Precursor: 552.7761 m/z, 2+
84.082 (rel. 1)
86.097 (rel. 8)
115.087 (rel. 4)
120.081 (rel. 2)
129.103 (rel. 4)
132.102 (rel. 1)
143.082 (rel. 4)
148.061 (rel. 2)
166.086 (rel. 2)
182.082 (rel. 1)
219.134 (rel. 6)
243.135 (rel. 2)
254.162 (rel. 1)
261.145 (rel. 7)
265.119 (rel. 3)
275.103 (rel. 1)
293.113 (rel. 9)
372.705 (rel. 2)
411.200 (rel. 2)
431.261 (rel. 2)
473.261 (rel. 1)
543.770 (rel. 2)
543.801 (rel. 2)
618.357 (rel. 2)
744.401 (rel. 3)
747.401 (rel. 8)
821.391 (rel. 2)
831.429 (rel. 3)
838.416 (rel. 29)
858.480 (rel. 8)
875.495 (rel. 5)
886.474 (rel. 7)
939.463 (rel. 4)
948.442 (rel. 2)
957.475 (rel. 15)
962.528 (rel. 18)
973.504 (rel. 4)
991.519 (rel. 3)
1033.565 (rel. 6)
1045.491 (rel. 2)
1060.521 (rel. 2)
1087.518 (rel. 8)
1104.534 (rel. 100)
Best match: RPRPSEDTF
Confidence: 90%
Mods: none
Chemical formula: C47H73N15O16
Precursor mass error: +1.5 ppm
Intensity explained: 15%
Bonds covered: 4 of 8
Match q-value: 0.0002
Source protein: Protein phosphatase 1 regulatory subunit 35 (PPP1R35, Q8TAP8)
Protein positions: 234-242
Organism: Homo sapiens
Peak identities:
Imm-F: 120.08
y1: 166.09
b2: 254.16
b7-17^2: 411.20
precursor-18^2: 543.77
b7-17: 821.39
b7: 838.42
b8: 939.46
y8: 948.44
Probable co-eluting peptide: AASKERSGVSL/2 at m/z 552.80, with y1 132.10, b2 143.08, y2 219.13, y6 618.36, y7 747.40, y8 875.50, b9 886.47, y9 962.53, b10 973.50, y10 1033.57

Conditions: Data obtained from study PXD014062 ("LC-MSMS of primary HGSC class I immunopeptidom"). Taxonomy: Homo sapiens. The sample: material: ovarian tumor tissue; clinical group: high-grade serous ovarian carcinoma; extract: MHC class I immunoprecipitated peptides (W6/32). Digestion: none; peptides measured without protease treatment. Source instrument: Q Exactive HF.